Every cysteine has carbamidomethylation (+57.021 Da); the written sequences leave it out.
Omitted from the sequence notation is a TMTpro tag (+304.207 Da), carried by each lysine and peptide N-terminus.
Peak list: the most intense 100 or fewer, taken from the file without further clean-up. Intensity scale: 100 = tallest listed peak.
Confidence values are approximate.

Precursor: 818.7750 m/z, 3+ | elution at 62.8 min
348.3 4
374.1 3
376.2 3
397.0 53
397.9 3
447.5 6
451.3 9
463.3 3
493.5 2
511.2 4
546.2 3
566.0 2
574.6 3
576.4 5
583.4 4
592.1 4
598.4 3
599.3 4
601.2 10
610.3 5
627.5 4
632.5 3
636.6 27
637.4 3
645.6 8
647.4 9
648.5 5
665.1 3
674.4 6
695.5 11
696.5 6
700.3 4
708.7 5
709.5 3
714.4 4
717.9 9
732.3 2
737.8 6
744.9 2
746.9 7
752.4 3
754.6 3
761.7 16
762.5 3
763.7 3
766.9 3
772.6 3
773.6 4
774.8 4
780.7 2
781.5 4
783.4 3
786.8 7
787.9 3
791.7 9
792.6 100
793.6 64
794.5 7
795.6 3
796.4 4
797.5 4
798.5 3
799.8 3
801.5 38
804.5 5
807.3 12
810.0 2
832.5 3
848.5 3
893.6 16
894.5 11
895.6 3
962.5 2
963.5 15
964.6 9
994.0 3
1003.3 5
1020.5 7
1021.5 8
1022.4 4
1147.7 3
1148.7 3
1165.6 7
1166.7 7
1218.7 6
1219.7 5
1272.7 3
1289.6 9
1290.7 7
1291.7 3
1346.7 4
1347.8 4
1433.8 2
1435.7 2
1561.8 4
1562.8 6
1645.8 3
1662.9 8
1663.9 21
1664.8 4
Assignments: 451.3 [y1 +K] | 598.4 [y2 +F] | 695.5 [y3 +P] | 792.6 [y4 +P] | 397.0 [y4(2+)] | 893.6 [y5 +T] | 1021.5 [y6 +Q] | 1165.6 [y8 +GS] | 376.2 [b1 +A] | 463.3 [b2 +S] | 576.4 [b3 +I] | 647.4 [b4 +A] | 761.7 [b5 +N] | 848.5 [b6 +S] | 963.5 [b7 +D] | 1020.5 [b8 +G] | 1218.7 [b10 +PT] | 1289.6 [b11 +A] | 1346.7 [b12 +G] | 1433.8 [b13 +S] | 1561.8 [b14 +Q] | 1662.9 [b15 +T] | 601.2 [b10-H2O(2+)] | 636.6 [b11-H2O(2+)] | 648.5 [b4 isotope] | 696.5 [y3 isotope] | 762.5 [b5 isotope] | 793.6 [y4 isotope] | 894.5 [y5 isotope] | 964.6 [b7 isotope] | 1022.4 [y6 isotope] | 1290.7 [b11 isotope]
Peptide: ASIANSDGPTAGSQTPPFK (prob. 99%)
Elemental formula: C95[13C]14H174N24[15N]4O35; Monoisotopic mass: 2453.3047 Da; Precursor mass error: -0.6 ppm; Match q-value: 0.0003; Observed mass: 2453.303 Da; Order not fixed by the main ion series: P9-T10

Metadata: The analysed material came from Homo sapiens. Proteome integral solubility alteration (PISA) thermal stability assays were used to find proteins whose thermostability changes with calcium, across human cell lysate, yeast lysate and mouse mitochondria. In these runs, HEK293T lysates treated with EGTA, calcium, magnesium or calcium plus magnesium were heated over a 42-62 °C gradient, and the soluble fractions were TMTpro-multiplexed and fractionated. The sample: strain: HEK293T; material: cell lysate, soluble fraction after heating; treatment: thermal gradient 42-62 °C (PISA); fraction: 3. The sample was digested using trypsin. Spectra from Orbitrap Eclipse, fragmentation method CID. Fragment masses are of low resolution, good to about 0.5 m/z.